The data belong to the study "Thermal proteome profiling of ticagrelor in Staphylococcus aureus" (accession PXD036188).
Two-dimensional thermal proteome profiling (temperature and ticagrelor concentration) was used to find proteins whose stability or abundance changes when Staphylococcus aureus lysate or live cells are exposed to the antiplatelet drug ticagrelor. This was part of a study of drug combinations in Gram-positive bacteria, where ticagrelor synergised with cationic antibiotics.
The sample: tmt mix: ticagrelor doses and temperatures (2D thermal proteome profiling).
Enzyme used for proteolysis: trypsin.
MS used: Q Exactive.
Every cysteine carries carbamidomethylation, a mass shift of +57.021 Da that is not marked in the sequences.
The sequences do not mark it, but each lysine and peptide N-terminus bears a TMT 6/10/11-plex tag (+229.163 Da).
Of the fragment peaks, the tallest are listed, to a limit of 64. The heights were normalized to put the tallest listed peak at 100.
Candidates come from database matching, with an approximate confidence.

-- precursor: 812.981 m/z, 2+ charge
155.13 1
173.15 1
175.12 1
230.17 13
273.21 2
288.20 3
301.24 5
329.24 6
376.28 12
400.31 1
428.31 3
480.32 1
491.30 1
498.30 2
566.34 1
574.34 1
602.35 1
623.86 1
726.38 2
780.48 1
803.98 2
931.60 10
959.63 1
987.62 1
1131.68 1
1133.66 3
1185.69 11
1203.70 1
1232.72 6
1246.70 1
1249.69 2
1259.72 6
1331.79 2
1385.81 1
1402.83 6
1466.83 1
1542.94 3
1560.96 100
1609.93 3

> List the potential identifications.
VVSDKM[+15.9949]DK
Match probability: 99%

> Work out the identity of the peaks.
y1 376.28, y2 491.30, y4²⁺ 498.30, b1 329.24, b2 428.31, b5 987.62, b7 1249.69, y3-CH4SO 574.34, y4-CH4SO 931.60, y6-CH4SO 1133.66, y7-CH4SO 1232.72, b7-CH4SO 1185.69, a1 301.24, a2 400.31, a5 959.63, p-H2O²⁺ 803.98, tag ion 230.17

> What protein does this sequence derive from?
Small ribosomal subunit protein uS17 (rpsQ, Q99S30), residues 14 to 21.

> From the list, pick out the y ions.
y1, y2 and y4.

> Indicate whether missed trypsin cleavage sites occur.
Count: 1. Location: after K5.